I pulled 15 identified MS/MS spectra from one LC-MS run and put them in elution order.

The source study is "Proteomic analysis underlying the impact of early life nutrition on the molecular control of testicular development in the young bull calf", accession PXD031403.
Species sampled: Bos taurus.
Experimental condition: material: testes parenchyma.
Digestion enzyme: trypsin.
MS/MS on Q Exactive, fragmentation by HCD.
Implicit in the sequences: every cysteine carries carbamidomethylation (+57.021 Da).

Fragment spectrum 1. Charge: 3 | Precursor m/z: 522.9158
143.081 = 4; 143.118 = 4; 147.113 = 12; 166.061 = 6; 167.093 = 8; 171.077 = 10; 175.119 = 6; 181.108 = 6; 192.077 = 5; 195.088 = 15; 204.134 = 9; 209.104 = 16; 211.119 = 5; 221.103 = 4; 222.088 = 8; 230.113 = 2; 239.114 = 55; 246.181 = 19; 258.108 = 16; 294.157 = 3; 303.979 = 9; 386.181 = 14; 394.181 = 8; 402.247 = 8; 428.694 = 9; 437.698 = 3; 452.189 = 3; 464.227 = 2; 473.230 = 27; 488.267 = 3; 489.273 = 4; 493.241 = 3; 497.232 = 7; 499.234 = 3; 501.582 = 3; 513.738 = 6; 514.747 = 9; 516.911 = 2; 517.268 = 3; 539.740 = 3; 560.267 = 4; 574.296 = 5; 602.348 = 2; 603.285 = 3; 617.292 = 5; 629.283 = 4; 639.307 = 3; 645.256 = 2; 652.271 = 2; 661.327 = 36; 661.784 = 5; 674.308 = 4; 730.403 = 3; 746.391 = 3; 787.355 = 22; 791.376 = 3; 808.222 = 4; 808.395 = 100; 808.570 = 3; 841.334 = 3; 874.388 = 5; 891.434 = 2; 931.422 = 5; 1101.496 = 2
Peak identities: 147.113 y1 +K, 246.181 y2 +V, 181.108 y3(2+) +D, 489.273 y4 +Q, 602.348 y5 +L, 730.403 y6 +Q, 499.234 y12(3+), 209.104 b2 +AH, 452.189 b4 +QD, 539.740 b9(2+), 652.271 b11-18(2+), 501.582 parent-64(3+), 516.911 parent-18(3+)
Sequence: AHQDM(+15.99)HTQLQDVK - 0.90
Monoisotopic mass: 1565.7256 Da | Error: -0.0 ppm

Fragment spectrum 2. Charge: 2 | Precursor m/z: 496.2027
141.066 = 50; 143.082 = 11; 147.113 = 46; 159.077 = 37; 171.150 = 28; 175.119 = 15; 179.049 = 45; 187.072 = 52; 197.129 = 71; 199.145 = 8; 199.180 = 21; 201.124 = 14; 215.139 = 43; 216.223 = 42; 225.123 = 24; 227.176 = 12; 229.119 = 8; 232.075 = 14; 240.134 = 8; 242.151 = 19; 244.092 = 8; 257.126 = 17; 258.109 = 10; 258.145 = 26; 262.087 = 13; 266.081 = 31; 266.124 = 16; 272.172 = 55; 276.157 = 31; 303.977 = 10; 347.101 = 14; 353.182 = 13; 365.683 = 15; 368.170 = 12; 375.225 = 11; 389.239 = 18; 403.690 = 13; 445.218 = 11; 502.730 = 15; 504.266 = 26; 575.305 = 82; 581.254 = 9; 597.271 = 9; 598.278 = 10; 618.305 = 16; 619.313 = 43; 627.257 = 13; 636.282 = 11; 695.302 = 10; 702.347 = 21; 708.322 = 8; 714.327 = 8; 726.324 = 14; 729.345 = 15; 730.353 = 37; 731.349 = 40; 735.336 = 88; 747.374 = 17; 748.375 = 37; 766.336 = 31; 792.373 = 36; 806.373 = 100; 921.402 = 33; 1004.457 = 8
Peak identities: 179.049 y1 +C, 266.081 y2 +S, 266.124 b2 +HQ, 627.257 b5 +TME, 726.324 b6 +V
Sequence: HQTMEVSC - 0.90
Monoisotopic mass: 990.3899 Da | Error: +1.0 ppm

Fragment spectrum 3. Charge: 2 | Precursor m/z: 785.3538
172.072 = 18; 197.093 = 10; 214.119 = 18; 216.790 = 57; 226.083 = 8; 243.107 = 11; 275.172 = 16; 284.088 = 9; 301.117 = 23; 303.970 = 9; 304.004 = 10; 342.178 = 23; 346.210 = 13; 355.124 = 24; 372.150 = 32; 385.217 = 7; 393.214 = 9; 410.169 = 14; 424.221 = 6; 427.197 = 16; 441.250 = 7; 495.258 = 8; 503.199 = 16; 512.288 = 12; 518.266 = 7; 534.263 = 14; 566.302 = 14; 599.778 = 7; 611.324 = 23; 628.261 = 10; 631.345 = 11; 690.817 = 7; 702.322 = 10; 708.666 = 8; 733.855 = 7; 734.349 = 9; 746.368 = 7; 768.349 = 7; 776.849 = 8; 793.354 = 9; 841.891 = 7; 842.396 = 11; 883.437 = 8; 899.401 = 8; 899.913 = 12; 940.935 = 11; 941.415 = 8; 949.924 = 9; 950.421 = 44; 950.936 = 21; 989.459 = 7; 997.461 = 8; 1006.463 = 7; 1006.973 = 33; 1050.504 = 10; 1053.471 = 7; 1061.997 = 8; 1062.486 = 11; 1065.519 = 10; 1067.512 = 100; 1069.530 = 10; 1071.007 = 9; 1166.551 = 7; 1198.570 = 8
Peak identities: 275.172 y2 +QK, 518.266 y4 +NE, 631.345 y5 +L, 746.368 y6 +D, 883.437 y7 +H, 1067.512 y9 +PS, 534.263 y9(2+), 1198.570 y10 +M, 599.778 y10(2+), 172.072 b2 +GN, 301.117 b3 +E, 372.150 b4 +A, 503.199 b5 +M, 1050.504 y9-17, 690.817 y12-18(2+), 284.088 b3-17, 355.124 b4-17, 776.849 parent-17(2+)
Sequence: GNEAMPSHDLNEQK - 0.99
Monoisotopic mass: 1568.6889 Da | Error: +2.6 ppm

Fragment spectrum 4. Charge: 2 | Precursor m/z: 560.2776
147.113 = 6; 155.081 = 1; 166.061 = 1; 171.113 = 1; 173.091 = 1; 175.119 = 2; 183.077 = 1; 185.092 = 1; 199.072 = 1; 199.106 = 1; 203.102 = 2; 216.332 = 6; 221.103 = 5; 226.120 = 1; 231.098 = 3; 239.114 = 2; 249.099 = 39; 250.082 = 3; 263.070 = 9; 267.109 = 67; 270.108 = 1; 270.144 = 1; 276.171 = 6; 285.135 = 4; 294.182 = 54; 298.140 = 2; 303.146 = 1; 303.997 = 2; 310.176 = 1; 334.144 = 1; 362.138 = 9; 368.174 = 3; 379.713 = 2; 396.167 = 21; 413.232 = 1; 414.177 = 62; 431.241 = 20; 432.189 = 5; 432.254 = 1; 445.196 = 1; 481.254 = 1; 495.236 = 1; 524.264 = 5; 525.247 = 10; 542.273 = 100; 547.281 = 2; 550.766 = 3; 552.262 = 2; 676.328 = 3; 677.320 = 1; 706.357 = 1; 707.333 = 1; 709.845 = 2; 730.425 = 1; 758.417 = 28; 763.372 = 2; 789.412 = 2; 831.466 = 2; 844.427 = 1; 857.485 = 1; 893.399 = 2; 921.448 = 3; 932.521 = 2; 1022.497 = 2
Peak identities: 175.119 y1 +R, 758.417 y8, 379.713 y8(2+), 857.485 y9 +V, 263.070 b2 +M(+15.99)D, 362.138 b3 +V, 199.072 b2-64, 298.140 b3-64, 334.144 a3
Sequence: M(+15.99)DVPSSAAAVR - 0.90
Monoisotopic mass: 1118.5390 Da | Error: +1.5 ppm

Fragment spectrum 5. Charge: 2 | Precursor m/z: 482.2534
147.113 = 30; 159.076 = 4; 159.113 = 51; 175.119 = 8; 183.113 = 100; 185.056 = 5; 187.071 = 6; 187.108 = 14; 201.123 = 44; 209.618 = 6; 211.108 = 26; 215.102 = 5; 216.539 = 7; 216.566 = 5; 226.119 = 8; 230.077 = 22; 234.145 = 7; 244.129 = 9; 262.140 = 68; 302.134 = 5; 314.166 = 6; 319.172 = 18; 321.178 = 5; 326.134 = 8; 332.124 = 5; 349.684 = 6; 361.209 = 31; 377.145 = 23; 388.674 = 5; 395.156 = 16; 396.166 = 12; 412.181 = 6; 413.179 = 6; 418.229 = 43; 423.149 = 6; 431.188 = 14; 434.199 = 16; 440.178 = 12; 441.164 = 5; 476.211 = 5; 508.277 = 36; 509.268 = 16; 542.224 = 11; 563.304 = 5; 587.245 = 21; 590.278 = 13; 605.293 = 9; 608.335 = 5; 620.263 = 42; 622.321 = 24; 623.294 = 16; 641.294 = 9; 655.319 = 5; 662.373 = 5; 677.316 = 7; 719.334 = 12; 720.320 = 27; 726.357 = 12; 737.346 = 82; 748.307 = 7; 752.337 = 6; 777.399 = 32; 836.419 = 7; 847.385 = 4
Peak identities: 147.113 y1 +K, 563.304 y5, 662.373 y6 +V, 777.399 y7 +D, 187.108 b2 +SV, 302.134 b3 +D, 159.113 a2
Sequence: SVDVTDVTK - 0.90
Monoisotopic mass: 962.4920 Da | Error: +0.2 ppm
Likely interfering peptide: LEHQFAVGEDSGR (3+, m/z 482.23): 175.119 y1, 319.172 y3, 434.199 y4, 620.263 y6, 655.319 b5, 719.334 y7, 726.357 b6

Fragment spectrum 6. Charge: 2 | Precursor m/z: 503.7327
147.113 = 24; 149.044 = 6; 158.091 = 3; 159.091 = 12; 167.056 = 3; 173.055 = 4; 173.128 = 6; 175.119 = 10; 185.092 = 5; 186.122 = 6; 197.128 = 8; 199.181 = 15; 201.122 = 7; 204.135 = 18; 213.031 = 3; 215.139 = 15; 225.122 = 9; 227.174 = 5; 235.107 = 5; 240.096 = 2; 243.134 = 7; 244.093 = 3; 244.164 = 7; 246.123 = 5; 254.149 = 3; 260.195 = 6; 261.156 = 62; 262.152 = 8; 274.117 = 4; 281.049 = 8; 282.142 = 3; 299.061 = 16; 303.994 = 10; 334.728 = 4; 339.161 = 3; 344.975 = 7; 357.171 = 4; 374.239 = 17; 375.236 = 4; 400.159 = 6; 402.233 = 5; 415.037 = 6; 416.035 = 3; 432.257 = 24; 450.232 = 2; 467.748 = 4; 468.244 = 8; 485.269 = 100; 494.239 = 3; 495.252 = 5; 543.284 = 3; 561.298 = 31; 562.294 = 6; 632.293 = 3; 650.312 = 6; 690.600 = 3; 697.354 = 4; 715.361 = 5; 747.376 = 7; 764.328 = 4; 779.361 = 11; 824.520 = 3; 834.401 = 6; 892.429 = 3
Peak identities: 175.119 y1 +R, 262.152 y2 +S, 375.236 y3 +L, 432.257 y4 +G, 561.298 y5 +E, 747.376 y6 +W, 834.401 y7 +S, 173.055 b2 +GD, 158.091 y1-17, 543.284 y5-18, 159.091 immonium W
Sequence: GDSWEGLSR - 0.99
Monoisotopic mass: 1005.4516 Da | Error: -0.7 ppm

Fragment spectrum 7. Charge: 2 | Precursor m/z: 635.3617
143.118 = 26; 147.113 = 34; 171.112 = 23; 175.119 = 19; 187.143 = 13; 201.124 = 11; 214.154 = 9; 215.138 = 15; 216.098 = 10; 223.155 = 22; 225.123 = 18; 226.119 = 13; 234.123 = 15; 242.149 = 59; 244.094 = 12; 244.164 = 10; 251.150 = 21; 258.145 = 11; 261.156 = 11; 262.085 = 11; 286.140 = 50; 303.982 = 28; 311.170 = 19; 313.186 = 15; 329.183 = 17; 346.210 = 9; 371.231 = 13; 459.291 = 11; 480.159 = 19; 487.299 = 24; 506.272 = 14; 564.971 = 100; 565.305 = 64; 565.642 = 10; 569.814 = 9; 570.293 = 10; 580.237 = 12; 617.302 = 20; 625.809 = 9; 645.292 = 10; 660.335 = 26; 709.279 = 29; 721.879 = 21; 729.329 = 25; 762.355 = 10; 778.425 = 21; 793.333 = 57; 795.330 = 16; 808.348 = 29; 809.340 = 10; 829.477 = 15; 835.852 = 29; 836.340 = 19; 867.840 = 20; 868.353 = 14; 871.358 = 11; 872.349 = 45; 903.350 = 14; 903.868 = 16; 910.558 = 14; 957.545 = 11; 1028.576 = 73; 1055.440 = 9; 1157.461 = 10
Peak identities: 147.113 y1 +K, 346.210 y3 +QA, 459.291 y4 +L, 829.477 y7 +QEL, 957.545 y8 +Q, 1028.576 y9 +A, 242.149 b2 +LQ, 313.186 b3 +A, 201.124 y2-17, 329.183 y3-17, 506.272 y9-17(2+), 569.814 y10-18(2+), 225.123 b2-17, 214.154 a2
Sequence: LQAQQELLQAK - 0.99
Monoisotopic mass: 1268.7089 Da | Error: -0.0 ppm
Likely interfering peptide: LGDLYEEEM(+15.99)R (2+, m/z 635.79): 171.112 b2, 175.119 y1, 286.140 b3, 580.237 y4, 709.279 y5, 872.349 y6

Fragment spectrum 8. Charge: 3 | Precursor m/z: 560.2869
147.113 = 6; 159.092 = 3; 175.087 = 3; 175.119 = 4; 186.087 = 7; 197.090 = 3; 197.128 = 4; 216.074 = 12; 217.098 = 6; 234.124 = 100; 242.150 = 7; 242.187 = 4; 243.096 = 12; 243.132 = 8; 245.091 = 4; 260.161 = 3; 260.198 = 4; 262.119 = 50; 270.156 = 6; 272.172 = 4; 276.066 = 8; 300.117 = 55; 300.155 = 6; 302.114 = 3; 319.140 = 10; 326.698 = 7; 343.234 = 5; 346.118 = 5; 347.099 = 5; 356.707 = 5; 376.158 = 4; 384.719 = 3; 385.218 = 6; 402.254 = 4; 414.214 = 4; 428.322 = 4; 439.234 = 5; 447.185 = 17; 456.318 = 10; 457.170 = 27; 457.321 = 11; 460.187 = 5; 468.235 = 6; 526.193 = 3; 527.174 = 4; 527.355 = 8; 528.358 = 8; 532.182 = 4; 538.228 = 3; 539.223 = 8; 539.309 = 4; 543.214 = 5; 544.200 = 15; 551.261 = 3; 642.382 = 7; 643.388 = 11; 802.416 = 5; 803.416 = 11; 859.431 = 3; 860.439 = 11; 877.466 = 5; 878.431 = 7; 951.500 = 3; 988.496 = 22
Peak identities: 175.119 y1 +R, 539.309 y4 +HQV, 270.156 y4(2+), 326.698 y5(2+) +I, 951.500 y8 +SPD, 468.235 y11(3+) +HWQ, 414.214 b3 +LYH, 385.218 y3-17, 159.092 immonium W
Sequence: LYHWQSPDIHQVR - 0.90
Monoisotopic mass: 1677.8376 Da | Error: +0.8 ppm
Likely interfering peptide: KITIADCGQI (2+, m/z 559.80): 242.187 b2, 260.161 y2, 343.234 b3, 456.318 b4, 527.355 b5, 642.382 b6, 802.416 b7, 859.431 b8

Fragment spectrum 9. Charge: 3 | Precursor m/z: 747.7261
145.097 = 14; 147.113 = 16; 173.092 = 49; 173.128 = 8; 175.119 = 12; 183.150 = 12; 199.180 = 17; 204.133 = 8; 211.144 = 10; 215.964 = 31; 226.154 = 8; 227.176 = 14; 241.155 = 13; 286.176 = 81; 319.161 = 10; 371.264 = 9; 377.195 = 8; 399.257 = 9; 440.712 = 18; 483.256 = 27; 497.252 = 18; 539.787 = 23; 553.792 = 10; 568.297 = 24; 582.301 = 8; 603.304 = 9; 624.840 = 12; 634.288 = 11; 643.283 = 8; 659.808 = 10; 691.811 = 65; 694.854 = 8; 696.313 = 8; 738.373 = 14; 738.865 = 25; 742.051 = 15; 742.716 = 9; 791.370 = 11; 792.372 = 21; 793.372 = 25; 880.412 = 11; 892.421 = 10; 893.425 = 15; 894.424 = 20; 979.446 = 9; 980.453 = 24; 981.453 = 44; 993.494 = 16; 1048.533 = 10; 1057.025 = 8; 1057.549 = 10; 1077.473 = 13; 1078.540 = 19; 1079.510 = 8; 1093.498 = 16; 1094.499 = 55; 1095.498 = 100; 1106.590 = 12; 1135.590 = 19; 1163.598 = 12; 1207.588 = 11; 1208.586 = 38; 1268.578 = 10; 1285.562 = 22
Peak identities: 147.113 y1 +K, 319.161 y3 +GD, 603.304 y6 +ANV, 539.787 y10(2+), 1135.590 y11 +G, 568.297 y11(2+), 624.840 y12(2+) +L, 1057.025 y20(2+), 880.412 b8, 440.712 b8(2+), 993.494 b9 +I, 497.252 b9(2+), 1106.590 b10 +L, 553.792 b10(2+), 1163.598 b11 +G, 582.301 b11(2+), 694.854 b13(2+) +PQ, 1048.533 y20-17(2+), 742.051 parent-17(3+)
Sequence: KGEEEHLGILGPQLHANVGDK - 0.90
Monoisotopic mass: 2240.1549 Da | Error: +0.7 ppm
Likely interfering peptide: TALINSTGEEVAMR (2+, m/z 746.38): 173.092 b2, 175.119 y1, 286.176 b3, 377.195 y3, 399.257 b4, 791.370 y7, 892.421 y8, 979.446 y9

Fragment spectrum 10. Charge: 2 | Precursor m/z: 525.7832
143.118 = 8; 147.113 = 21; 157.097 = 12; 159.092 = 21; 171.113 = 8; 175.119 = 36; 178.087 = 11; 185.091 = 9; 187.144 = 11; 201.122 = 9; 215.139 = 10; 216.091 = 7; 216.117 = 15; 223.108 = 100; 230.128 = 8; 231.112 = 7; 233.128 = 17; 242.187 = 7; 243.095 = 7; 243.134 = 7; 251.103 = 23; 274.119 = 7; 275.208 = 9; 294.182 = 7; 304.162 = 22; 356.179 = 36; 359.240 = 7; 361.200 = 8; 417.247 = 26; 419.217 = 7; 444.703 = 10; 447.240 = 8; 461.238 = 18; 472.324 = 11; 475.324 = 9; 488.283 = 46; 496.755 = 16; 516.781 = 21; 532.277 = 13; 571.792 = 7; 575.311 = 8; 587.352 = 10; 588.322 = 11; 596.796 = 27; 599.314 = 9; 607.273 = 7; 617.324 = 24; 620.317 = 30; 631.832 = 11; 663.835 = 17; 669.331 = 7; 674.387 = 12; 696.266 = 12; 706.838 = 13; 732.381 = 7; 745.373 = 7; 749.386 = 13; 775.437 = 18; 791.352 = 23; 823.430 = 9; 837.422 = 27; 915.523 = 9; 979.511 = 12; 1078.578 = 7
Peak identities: 175.119 y1 +R, 359.240 y3 +AL, 472.324 y4 +I, 587.352 y5 +D, 294.182 y5(2+), 674.387 y6 +S, 775.437 y7 +T, 516.781 parent-18(2+)
Sequence: QFTSDIALR - 0.90
Monoisotopic mass: 1049.5506 Da | Error: +1.2 ppm

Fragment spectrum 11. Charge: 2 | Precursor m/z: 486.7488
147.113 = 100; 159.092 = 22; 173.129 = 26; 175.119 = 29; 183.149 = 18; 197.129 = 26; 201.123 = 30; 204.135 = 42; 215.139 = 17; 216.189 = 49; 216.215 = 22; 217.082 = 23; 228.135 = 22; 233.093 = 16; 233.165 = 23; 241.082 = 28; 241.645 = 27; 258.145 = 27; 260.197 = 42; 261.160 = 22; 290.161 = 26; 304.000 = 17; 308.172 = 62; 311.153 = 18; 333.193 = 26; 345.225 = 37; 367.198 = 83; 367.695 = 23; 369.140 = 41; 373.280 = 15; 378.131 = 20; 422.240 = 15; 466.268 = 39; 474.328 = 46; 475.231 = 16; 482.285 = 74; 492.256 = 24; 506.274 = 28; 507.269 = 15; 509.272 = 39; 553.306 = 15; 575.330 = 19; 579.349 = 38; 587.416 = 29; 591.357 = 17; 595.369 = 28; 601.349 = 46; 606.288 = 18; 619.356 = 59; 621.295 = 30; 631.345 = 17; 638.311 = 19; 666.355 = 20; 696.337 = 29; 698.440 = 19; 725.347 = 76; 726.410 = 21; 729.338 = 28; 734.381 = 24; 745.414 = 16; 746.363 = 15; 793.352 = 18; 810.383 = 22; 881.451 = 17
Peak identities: 175.119 y1 +R, 345.225 y3 +GL, 482.285 y4 +H, 241.645 y4(2+), 595.369 y5 +L, 378.131 b3 +DDF
Sequence: DDFLHGLR - 0.90
Monoisotopic mass: 971.4825 Da | Error: +0.6 ppm
Likely interfering peptide: GIHPTIISESFQK (3+, m/z 486.27): 147.113 y1, 308.172 b3, 422.240 y3, 506.274 b5, 509.272 y4, 619.356 b6, 638.311 y5, 725.347 y6

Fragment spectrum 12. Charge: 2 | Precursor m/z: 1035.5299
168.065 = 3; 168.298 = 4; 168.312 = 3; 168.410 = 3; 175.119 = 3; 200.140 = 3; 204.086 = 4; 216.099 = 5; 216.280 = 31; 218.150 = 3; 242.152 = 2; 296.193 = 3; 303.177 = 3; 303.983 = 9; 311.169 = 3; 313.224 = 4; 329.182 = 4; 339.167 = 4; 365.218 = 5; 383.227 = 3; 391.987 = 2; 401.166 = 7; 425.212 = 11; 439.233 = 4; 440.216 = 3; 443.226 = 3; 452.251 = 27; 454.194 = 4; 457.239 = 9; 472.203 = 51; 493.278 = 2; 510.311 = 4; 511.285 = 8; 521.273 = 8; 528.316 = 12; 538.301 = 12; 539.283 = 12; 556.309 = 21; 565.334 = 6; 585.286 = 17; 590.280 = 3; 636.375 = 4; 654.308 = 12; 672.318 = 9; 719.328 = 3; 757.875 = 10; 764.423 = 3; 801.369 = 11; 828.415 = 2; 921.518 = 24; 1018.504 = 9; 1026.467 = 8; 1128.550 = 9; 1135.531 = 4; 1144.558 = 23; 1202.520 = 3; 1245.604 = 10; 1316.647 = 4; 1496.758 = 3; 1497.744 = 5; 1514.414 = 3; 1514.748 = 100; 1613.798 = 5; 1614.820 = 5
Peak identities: 175.119 y1 +R, 303.177 y3 +GA, 590.280 y6 +TGE, 719.328 y7 +E, 1144.558 y11, 1245.604 y12 +T, 1316.647 y13 +A, 1514.748 y15 +PT, 757.875 y15(2+), 1613.798 y16 +V, 242.152 b3 +AGL, 329.182 b4 +S, 457.239 b5 +Q, 556.309 b6 +V, 311.169 b4-18, 439.233 b5-18, 440.216 b5-17, 538.301 b6-18, 539.283 b6-17, 528.316 a6, 216.099 internal SQ
Sequence: AGLSQVPTATPQSLETGEGAR - 0.99
Monoisotopic mass: 2069.0389 Da | Error: +3.1 ppm

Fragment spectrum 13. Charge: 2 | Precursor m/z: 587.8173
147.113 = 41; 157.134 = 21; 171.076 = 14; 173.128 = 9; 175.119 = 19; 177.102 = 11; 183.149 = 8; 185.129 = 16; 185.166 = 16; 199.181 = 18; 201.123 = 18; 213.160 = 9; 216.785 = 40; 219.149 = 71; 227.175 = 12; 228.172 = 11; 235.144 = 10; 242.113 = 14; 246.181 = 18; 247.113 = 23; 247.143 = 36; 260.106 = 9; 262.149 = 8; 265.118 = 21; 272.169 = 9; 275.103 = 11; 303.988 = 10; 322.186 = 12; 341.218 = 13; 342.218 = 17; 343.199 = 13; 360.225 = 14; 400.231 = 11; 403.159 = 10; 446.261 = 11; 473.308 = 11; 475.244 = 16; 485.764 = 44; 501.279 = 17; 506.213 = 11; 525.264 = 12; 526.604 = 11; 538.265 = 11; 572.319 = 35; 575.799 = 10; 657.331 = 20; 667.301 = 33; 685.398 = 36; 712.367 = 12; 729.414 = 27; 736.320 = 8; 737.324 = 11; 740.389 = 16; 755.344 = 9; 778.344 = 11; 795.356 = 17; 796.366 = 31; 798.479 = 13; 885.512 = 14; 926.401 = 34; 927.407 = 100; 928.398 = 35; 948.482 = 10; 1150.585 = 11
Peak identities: 175.119 y1 +R, 272.169 y2 +P, 400.231 y4 +GA, 501.279 y5 +T, 572.319 y6 +A, 685.398 y7 +L, 343.199 y7(2+), 798.479 y8 +L, 885.512 y9 +S
Sequence: GTMSLLATGAPR - 0.90
Monoisotopic mass: 1173.6176 Da | Error: +2.1 ppm
Likely interfering peptide: FVMQEEFSR (2+, m/z 586.77): 247.143 b2, 262.149 y2, 538.265 y4, 667.301 y5, 795.356 y6, 926.401 y7

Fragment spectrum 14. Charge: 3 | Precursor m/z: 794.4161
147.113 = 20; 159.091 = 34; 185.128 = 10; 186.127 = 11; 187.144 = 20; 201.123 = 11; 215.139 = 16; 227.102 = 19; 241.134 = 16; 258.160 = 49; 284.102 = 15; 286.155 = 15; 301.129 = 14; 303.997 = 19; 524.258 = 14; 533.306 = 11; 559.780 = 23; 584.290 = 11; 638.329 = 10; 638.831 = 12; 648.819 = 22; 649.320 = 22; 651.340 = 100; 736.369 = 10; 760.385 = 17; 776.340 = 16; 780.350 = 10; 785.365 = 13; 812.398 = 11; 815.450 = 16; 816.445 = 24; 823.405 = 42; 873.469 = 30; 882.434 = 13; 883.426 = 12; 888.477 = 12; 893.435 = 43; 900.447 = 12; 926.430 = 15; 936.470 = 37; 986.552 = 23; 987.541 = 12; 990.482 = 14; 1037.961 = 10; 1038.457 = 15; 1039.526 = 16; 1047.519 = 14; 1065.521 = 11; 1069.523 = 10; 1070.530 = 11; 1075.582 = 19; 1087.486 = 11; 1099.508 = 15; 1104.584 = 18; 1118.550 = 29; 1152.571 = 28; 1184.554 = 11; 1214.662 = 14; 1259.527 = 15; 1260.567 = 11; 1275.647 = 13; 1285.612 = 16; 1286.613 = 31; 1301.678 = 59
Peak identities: 147.113 y1 +K, 760.385 y6, 873.469 y7 +L, 986.552 y8 +I, 1214.662 y10 +EV, 812.398 b7, 1039.526 b9 +NI, 584.290 b10(2+) +Q, 648.819 b11(2+) +E, 649.320 b11(2+) iso1
Sequence: VM(+15.99)DTHLVNIQEVILQENLEK - 0.90
Monoisotopic mass: 2380.2308 Da | Error: -1.8 ppm

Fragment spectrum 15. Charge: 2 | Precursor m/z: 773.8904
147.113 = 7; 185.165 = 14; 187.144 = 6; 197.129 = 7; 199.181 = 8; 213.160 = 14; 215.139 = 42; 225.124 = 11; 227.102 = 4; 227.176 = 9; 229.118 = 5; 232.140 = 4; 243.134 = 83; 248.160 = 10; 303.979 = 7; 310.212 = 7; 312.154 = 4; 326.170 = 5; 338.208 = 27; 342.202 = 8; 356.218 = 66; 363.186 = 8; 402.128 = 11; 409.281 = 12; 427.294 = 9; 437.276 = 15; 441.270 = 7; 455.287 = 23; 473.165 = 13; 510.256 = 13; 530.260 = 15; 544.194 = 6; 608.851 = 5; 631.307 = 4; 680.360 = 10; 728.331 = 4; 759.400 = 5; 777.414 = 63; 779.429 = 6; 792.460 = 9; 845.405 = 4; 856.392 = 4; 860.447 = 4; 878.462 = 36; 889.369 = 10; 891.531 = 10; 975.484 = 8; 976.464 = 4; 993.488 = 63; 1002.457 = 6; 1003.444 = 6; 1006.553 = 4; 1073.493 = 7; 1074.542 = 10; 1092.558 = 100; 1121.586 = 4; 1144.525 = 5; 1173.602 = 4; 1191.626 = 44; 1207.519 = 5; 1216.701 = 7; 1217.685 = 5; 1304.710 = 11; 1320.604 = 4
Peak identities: 232.140 y2 +GR, 728.331 y6, 856.392 y7 +Q, 1003.444 y8 +M(+15.99), 1207.519 y10 +GF, 1320.604 y11 +L, 227.176 b2 +LL, 199.181 a2
Sequence: LLLGFM(+15.99)QFAYDGR - 0.90
Monoisotopic mass: 1545.7650 Da | Error: +0.8 ppm
Likely interfering peptide: ELLVVDTPGLFDTK (2+, m/z 773.92): 147.113 y1, 243.134 b2, 248.160 y2, 356.218 b3, 363.186 y3, 455.287 b4, 510.256 y4, 680.360 y6, 777.414 y7, 878.462 y8, 993.488 y9, 1092.558 y10, 1191.626 y11, 1304.710 y12